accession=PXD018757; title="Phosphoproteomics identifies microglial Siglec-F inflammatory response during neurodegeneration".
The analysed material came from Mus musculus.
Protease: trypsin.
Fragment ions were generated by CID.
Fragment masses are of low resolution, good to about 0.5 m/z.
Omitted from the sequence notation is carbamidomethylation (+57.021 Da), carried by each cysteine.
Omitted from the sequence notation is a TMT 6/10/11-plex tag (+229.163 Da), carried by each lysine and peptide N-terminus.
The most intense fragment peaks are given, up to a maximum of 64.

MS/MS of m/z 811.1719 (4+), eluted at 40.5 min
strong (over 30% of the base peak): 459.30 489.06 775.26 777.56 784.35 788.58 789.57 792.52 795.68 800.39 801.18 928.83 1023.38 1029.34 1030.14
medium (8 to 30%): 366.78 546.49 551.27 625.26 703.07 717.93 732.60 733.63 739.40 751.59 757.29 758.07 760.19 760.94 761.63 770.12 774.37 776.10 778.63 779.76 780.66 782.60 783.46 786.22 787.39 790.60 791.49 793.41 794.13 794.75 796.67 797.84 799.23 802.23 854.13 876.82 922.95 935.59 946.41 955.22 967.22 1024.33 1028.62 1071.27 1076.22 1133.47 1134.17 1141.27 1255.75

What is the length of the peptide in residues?
Its length is 23 residues.

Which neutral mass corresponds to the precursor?
3240.658 Da, calculated as (m/z − 1.00728) × 4.

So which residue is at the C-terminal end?
Arginine, symbol R.

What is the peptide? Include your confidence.
NDGVKESSESTNTTIEDEDTKVR [99%]

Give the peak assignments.
732.60 y4
366.78 y4^2+
489.06 y6^2+
546.49 y7^2+
1071.27 y17^2+
928.83 y21^3+
459.30 b2
551.27 b6^2+
703.07 b9^2+
854.13 b12^2+
955.22 b14^2+
1076.22 b16^2+
1133.47 b17^2+
1255.75 b19^2+
1023.38 b22^3+
733.63 y4 M+1

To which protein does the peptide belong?
Calcium/calmodulin-dependent protein kinase type II subunit alpha (Camk2a, P11798), residues 324 to 346.